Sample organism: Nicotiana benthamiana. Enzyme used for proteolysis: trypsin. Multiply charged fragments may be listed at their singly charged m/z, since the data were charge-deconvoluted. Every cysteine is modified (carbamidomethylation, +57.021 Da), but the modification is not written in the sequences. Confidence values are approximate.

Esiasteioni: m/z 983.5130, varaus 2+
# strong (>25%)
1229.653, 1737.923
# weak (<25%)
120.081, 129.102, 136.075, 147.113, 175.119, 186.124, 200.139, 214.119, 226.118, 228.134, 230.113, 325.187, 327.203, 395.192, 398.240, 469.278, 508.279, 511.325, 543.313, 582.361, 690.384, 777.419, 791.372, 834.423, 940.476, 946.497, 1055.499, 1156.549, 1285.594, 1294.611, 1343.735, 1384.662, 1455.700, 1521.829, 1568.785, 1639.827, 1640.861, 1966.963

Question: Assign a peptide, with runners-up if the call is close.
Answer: NVLAIAVETDYSFPLADK
Estimated confidence: almost certain
Other candidates: none close

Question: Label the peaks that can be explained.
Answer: 147.113 = y1, 543.313 = y5, 690.384 = y6, 777.419 = y7, 940.476 = y8, 1055.499 = y9, 1156.549 = y10, 1285.594 = y11, 1384.662 = y12, 1455.700 = y13, 1568.785 = y14, 1639.827 = y15, 214.119 = b2, 327.203 = b3, 398.240 = b4, 511.325 = b5, 582.361 = b6, 129.102 = y1-H2O, 186.124 = a2, 120.081 = immonium F, 136.075 = immonium Y

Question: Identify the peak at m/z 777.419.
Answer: m/z 777.419 is identified as y7, representing the last 7 residues (SFPLADK), charge 1+.

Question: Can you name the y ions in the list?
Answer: y1, y5, y6, y7, y8, y9, y10, y11, y12, y13, y14 and y15.

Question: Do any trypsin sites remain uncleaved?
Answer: No site was missed.

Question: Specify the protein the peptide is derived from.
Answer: 60S acidic ribosomal protein P0 (LOC104238905, A0A1U7XYU9, Nicotiana sylvestris), residues 250 to 267 (other genes whose proteins hold it: 1).